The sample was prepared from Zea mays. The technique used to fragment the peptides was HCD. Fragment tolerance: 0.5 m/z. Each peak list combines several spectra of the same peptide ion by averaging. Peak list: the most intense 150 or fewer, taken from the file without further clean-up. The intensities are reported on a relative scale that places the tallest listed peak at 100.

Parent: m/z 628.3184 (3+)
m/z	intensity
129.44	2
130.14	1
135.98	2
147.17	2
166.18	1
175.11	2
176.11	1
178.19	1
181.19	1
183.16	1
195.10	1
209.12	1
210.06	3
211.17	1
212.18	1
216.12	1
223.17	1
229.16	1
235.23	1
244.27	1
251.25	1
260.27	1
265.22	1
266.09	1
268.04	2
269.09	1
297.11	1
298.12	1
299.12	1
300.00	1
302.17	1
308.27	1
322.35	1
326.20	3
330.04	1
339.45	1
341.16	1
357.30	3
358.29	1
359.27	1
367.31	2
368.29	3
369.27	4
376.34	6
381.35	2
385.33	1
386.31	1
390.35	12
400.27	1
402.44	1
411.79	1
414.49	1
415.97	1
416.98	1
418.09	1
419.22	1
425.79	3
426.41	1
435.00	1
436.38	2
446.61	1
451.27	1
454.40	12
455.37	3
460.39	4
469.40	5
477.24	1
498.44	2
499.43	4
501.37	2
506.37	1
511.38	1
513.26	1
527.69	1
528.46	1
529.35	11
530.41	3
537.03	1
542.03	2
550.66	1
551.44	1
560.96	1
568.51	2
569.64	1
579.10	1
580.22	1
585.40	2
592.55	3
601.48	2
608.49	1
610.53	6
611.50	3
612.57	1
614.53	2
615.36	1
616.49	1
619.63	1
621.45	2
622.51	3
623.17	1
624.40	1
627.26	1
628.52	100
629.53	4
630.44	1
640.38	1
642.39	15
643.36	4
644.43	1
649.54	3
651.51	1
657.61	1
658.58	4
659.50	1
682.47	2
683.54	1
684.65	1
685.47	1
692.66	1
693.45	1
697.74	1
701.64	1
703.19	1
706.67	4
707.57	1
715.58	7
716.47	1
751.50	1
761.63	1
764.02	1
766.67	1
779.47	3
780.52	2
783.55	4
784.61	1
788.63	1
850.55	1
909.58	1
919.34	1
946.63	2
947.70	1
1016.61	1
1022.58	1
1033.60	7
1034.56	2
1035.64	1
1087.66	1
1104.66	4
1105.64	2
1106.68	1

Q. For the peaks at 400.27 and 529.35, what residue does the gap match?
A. The gap equals 129.08 and corresponds to glutamate (E), which has a residue mass of 129.04.

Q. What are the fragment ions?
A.
| m/z | ion |
|---|---|
| 147.17 | y1 +K |
| 260.27 | y2 +L |
| 357.30 | y3 +P |
| 454.40 | y4 +P |
| 568.51 | y5 +N |
| 682.47 | y6 +N |
| 783.55 | y7 +T |
| 946.63 | y8 +Y |
| 1033.60 | y9 +S |
| 1104.66 | y10 +A |
| 621.45 | y11^2+ +H |
| 400.27 | b3 +ERN |
| 529.35 | b4 +E |
| 642.39 | b5 +I |
| 779.47 | b6 +H |
| 390.35 | b6^2+ |
| 850.55 | b7 +A |
| 425.79 | b7^2+ |
| 469.40 | b8^2+ +S |
| 601.48 | b10^2+ +YT |
| 658.58 | b11^2+ +N |
| 715.58 | b12^2+ +N |
| 436.38 | y4-H2O |
| 624.40 | b5-H2O |
| 460.39 | b8-H2O^2+ |
| 592.55 | b10-H2O^2+ |
| 649.54 | b11-H2O^2+ |
| 501.37 | a4 |
| 622.51 | p-H2O^3+ |
| 358.29 | y3 M+1 |
| 455.37 | y4 M+1 |
| 530.41 | b4 M+1 |
| 569.64 | y5 M+1 |
| 643.36 | b5 M+1 |
| 683.54 | y6 M+1 |
| 780.52 | b6 M+1 |
| 784.61 | y7 M+1 |
| 947.70 | y8 M+1 |
| 1034.56 | y9 M+1 |
| 1105.64 | y10 M+1 |

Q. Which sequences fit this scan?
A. ERNEIHASYTNNPPLK (almost certain, 99%)

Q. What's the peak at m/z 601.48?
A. m/z 601.48: b10^2+, the first 10 residues (ERNEIHASYT), charge 2+.